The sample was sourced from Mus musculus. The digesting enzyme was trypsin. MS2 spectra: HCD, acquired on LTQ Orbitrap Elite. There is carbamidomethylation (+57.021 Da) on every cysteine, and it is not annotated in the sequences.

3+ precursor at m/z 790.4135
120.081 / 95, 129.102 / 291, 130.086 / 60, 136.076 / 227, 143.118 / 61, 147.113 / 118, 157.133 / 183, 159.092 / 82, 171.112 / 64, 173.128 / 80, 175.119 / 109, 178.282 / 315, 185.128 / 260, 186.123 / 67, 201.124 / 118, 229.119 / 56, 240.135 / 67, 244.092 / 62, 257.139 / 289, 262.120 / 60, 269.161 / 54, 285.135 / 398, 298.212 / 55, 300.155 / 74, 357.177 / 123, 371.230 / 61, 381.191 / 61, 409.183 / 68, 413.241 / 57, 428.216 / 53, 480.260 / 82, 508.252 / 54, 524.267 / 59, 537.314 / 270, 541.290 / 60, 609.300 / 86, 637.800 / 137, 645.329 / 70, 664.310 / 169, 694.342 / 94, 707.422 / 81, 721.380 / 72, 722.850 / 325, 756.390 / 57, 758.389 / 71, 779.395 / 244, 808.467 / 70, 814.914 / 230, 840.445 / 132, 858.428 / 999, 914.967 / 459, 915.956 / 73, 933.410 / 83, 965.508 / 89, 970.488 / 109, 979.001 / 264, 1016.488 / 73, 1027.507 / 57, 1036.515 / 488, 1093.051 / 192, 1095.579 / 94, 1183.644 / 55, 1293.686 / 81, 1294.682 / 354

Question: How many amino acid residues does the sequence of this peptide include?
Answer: Residue count: 24.

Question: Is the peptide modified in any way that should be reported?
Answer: No modification to report.

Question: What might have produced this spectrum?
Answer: LALDQLSALGLGGARPGDEGMATR 99%

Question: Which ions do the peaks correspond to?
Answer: 858.43 -> y18++, 1036.52 -> y21++, 914.97 -> y19++, 722.85 -> y15++, 979.00 -> y20++, 185.13 -> b2, 779.40 -> y16++, 814.91 -> y17++, 1093.05 -> y22++, 157.13 -> a2, 664.31 -> y6, 637.80 -> y13++, 357.18 -> internal-LDQ, 201.12 -> internal-LS, 970.49 -> y20-NH3++, 175.12 -> y1, 694.34 -> y14++, 933.41 -> y9, 173.13 -> internal-LS-CO, 300.16 -> internal-ALD, 171.11 -> internal-LG, 244.09 -> internal-DQ, 143.12 -> internal-LG-CO, 524.27 -> b5-NH3, 413.24 -> b4, 1027.51 -> y21-H2O++, 229.12 -> internal-LD, 298.21 -> b3, 428.22 -> internal-ALDQ
Probably co-isolated: AMTKDNNLLGKFDLTGIPPAPR, 3+, precursor 790.42. Ions: 537.31 -> y5, 707.42 -> y7, 808.47 -> y8, 1183.64 -> y11